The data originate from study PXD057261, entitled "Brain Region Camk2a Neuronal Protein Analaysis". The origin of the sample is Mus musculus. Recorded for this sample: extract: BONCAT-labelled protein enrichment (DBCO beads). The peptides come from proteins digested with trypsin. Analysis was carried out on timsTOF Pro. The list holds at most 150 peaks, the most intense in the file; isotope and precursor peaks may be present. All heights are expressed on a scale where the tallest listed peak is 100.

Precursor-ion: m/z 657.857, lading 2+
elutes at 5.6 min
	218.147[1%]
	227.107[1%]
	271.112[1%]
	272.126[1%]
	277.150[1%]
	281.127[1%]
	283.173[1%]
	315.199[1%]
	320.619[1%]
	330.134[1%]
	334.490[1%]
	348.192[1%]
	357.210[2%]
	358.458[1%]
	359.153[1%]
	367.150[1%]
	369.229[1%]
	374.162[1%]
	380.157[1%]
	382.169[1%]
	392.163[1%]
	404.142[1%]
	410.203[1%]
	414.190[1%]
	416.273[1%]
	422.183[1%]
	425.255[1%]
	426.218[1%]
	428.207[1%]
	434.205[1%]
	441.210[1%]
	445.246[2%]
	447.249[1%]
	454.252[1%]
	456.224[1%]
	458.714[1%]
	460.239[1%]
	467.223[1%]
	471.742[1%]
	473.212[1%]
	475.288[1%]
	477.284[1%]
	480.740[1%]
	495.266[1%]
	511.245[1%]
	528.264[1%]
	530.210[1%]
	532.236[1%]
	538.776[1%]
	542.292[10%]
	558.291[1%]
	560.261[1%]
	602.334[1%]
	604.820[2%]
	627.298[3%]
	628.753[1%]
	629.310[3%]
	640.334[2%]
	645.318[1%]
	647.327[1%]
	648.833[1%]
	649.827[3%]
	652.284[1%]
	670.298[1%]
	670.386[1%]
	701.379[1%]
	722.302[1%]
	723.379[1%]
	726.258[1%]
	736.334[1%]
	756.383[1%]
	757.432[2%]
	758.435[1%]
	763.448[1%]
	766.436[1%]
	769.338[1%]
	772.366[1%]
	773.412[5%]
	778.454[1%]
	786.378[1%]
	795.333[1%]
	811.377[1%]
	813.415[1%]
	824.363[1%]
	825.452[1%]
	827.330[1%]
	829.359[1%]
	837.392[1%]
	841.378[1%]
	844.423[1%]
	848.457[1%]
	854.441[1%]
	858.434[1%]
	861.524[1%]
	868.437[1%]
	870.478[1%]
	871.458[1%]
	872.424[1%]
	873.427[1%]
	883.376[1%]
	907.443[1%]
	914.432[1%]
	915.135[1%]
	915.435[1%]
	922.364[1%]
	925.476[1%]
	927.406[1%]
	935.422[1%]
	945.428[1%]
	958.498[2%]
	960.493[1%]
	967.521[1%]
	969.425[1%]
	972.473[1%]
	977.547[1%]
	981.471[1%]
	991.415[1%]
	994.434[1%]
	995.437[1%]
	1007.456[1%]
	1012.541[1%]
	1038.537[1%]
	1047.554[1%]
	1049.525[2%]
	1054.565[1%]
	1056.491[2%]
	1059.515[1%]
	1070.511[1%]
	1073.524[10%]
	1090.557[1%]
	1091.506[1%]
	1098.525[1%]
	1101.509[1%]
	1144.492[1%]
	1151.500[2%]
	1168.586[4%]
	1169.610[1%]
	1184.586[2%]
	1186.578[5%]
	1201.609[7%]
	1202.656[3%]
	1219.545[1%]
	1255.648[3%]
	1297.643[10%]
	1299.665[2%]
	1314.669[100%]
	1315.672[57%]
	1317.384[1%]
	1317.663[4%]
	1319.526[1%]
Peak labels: y3 at 348.192, b3 at 357.210, int(DSNS) at 404.142, y4-NH3 at 428.207, y4 at 445.246, y10-H2O 2+ at 528.264, y5 at 542.292, b5 at 558.291, b6-H2O at 627.298, b6 at 645.318, y6 at 670.386, b7-NH3 at 756.383, y7 at 757.432, y7 13C at 758.435, b7 at 773.412, y8-NH3 at 854.441, b8 at 870.478, y8 at 871.458, y9 at 958.498, b9 at 967.521, b10 at 1054.565, y10-NH3 at 1056.491, y10 at 1073.524, b11 at 1168.586, y11-NH3 at 1184.586, y11 at 1201.609
Candidate: LKDSNSKPPSNK
Confidence: high
PTMs: none
Intensity explained: 20%
Source protein: Neurabin-1 (Ppp1r9a, H3BJD6)
Protein's organism: Mus musculus
Measured neutral mass: 1313.699 Da
Order not fixed by the main ion series: none